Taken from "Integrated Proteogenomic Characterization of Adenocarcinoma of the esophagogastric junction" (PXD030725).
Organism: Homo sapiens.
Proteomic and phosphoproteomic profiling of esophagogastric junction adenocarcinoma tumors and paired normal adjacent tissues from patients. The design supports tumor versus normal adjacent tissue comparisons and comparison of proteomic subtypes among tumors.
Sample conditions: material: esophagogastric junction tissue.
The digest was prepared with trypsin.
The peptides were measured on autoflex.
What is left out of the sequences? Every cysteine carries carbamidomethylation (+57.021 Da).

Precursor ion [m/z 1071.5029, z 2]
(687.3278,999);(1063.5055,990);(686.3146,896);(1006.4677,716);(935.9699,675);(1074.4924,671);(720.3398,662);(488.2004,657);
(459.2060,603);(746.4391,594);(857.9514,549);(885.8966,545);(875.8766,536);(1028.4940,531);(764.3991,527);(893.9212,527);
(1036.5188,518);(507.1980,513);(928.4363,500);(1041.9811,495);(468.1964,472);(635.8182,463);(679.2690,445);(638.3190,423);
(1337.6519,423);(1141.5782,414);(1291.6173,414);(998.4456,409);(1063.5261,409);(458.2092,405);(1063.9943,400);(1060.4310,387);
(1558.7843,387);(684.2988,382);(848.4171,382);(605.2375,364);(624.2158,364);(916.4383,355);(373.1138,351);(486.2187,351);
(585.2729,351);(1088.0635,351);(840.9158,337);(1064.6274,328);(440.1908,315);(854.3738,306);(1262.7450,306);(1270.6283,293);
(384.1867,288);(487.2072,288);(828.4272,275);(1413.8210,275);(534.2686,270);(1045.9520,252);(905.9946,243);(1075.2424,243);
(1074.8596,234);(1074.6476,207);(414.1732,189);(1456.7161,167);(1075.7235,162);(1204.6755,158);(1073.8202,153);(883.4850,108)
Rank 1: CQ[Ammonia-loss]TIVTWEEEHLVCVQK (strong)
Mods: ammonia loss on Q2; Elemental formula: C93H144N24O30S2; Theoretical neutral mass: 2140.9922 Da; Intensity explained: 24%; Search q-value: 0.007; Protein match: Retinol-binding protein 5 (RBP5, P82980); Protein positions: 83-99; Taxon: Homo sapiens; Neutral mass: 2140.991 Da
Assignments:
* 373.1138 = b3+
* 468.1964 = b4-H2O+
* 534.2686 = y4+
* 585.2729 = b5+
* 635.8182 = y10++
* 686.3146 = b6+
* 720.3398 = y11-NH3++
* 854.3738 = b7-H2O+
* 875.8766 = b14-H2O++
* 883.4850 = y7+
* 935.9699 = y15++
* 998.4456 = b16++
* 1141.5782 = y9+
* 1270.6283 = y10+
* 1456.7161 = y11+